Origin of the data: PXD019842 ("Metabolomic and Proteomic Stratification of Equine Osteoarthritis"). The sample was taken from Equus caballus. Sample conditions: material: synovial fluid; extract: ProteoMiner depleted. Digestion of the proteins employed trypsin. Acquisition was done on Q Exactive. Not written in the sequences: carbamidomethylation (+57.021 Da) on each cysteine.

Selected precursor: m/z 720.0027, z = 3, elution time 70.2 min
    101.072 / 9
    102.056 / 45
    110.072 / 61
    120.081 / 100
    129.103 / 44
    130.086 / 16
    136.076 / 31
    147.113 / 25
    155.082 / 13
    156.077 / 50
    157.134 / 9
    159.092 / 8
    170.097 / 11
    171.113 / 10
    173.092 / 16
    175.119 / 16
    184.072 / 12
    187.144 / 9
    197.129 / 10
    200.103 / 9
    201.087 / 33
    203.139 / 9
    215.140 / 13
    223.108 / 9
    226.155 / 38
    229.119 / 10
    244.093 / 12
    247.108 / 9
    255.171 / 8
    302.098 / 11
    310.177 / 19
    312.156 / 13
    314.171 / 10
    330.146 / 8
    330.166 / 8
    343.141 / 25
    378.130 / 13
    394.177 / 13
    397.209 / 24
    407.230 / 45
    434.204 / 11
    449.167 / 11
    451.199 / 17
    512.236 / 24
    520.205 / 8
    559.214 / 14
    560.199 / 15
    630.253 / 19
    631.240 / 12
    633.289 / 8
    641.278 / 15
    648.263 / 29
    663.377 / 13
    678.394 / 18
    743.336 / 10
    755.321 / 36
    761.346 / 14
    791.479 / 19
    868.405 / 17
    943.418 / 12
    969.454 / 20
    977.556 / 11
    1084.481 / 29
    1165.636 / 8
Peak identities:
y1 +K: 147.113
y2 +Y: 310.177
y3 +S: 397.209
y4 +D: 512.236
y5 +E: 641.278
y6 +N: 755.321
y7 +L: 868.405
y8 +T: 969.454
y9 +D: 1084.481
b2 +QA: 200.103
b6: 648.263
b7 +I: 761.346
y1-H2O: 129.103
y1-NH3: 130.086
b3-NH3: 330.146
b5-H2O: 559.214
b5-NH3: 560.199
b6-H2O: 630.253
b6-NH3: 631.240
b7-H2O: 743.336
b9-H2O: 943.418
a1: 101.072
internal AE-CO: 173.092
internal TL-CO: 187.144
internal TL-H2O: 197.129
internal AE: 201.087
internal TL: 215.140
internal LD: 229.119
internal NE: 244.093
internal DDA: 302.098
internal LDT-H2O: 312.156
internal IAE: 314.171
internal LDT: 330.166
internal FDD: 378.130
internal AFDD: 449.167
immonium E: 102.056
immonium F: 120.081
immonium Y: 136.076
Assignment: QAFDDAIAELDTLNEDSYK (confidence 99%)
PTMs: none
Explained intensity: 63%
Bonds covered: 12 of 18
Protein: 14-3-3 protein eta-like protein (K9KAK3)
Precursor neutral mass: 2156.986 Da
Stretches of unproven order: Q1-A2, F3-A6, A8-L10
Probable co-eluting peptide: GGSASTWLTAFALR (2+, m/z 719.38): y1 175.119, y6 678.394, y7 791.479, y8 977.556, y10 1165.636